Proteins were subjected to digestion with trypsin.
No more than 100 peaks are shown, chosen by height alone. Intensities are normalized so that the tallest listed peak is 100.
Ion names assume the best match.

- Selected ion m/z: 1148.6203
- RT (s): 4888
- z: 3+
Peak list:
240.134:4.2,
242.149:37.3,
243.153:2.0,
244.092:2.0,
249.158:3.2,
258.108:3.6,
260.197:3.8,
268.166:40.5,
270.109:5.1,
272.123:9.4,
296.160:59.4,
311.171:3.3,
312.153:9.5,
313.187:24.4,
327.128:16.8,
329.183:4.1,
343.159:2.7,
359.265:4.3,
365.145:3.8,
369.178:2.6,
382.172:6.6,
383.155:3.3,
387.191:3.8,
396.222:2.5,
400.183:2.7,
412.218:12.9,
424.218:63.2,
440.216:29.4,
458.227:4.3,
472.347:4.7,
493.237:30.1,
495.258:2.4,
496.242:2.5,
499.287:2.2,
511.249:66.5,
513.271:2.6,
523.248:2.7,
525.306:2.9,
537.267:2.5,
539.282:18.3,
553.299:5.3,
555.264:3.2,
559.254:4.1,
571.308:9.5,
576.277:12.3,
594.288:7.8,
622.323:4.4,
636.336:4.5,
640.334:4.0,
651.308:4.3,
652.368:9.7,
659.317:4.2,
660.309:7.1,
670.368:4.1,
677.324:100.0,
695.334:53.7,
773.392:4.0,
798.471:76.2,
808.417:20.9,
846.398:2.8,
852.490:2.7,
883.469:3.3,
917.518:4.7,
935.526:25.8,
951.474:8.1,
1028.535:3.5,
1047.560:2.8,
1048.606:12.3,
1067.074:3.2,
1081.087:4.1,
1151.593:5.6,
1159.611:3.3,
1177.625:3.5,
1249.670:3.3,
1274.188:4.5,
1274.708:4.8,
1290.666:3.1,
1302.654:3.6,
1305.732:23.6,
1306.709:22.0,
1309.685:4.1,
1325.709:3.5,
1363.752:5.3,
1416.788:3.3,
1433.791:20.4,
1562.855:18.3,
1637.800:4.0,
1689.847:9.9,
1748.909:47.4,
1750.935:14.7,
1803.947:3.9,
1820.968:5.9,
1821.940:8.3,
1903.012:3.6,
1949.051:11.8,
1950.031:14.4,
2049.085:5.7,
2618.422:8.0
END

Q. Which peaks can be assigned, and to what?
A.
* 260.197 = y2 +IK
* 359.265 = y3 +V
* 472.347 = y4 +I
* 798.471 = y7 +PND
* 935.526 = y8 +H
* 1048.606 = y9 +I
* 1305.732 = y12 +GAE
* 1433.791 = y13 +K
* 1562.855 = y14 +E
* 1748.909 = y15 +W
* 1949.051 = y17 +SI
* 1081.087 = y19++ +IV
* 1274.188 = y23++
* 2618.422 = y24 +A
* 1309.685 = y24++
* 1416.788 = y26++ +TI
* 296.160 = b3 +(pyro)-QAI
* 424.218 = b4 +Q
* 511.249 = b5 +S
* 917.518 = y8-H2O
* 493.237 = b5-H2O
* 594.288 = b6-H2O
* 695.334 = b7-H2O
* 808.417 = b8-H2O
* 268.166 = a3
* 396.222 = a4
* 242.149 = internal IQ
* 258.108 = internal AGE
* 311.171 = internal IQS-H2O
* 313.187 = internal AIQ
* 327.128 = internal PND
* 329.183 = internal IQS
* 343.159 = internal NDI
* 440.216 = internal PNDI
* 539.282 = internal PNDIV
* 652.368 = internal PNDIVI
* 243.153 = internal IQ 13C

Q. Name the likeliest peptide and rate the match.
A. {"(pyro)-QAIQSTTIAGETVIVSIWEKGAEIHPNDIVIK": "99%"}

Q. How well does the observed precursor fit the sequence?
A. The m/z calculates to 1148.6189, so the error is +1.2 ppm.

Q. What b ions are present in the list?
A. b3, b4 and b5.